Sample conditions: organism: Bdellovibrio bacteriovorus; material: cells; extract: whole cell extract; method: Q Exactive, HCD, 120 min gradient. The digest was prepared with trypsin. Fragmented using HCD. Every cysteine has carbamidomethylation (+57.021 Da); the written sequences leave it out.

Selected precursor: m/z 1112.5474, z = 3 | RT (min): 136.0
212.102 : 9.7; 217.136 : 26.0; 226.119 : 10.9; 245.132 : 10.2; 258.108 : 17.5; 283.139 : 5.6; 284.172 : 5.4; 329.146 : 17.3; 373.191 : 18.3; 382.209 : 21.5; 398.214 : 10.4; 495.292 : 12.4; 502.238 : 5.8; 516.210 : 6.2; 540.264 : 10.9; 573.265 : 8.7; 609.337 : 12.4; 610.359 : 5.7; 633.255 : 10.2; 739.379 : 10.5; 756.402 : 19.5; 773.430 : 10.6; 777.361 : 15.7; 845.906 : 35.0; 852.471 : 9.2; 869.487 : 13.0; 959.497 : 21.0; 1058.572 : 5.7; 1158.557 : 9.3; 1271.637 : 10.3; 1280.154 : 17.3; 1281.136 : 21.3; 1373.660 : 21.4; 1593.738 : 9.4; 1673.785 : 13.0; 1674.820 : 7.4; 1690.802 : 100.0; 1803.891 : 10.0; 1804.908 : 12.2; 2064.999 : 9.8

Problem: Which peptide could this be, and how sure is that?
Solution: MIQEAGFPQGVINFLPGYGEEVGEYIVNHK
ID confidence: 99%
Not ruled out: none in contention

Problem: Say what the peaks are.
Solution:
mz,ion
284.17,y2
398.21,y3
610.36,y5
773.43,y6
959.50,y8
1058.57,y9
1373.66,y12
1593.74,y14
1690.80,y15
845.91,y15++
1803.89,y16
2065.00,y18
1280.15,y23++
245.13,b2
373.19,b3
502.24,b4
573.27,b5
777.36,b7
1158.56,b11
1271.64,b12
756.40,y6-NH3
1673.79,y15-NH3
217.14,a2
226.12,internal PQ
258.11,internal QE
283.14,internal PQG
329.15,internal QEA
382.21,internal PQGV
495.29,internal PQGVI
609.34,internal PQGVIN
633.26,internal PGYGEE
1804.91,y16 isotope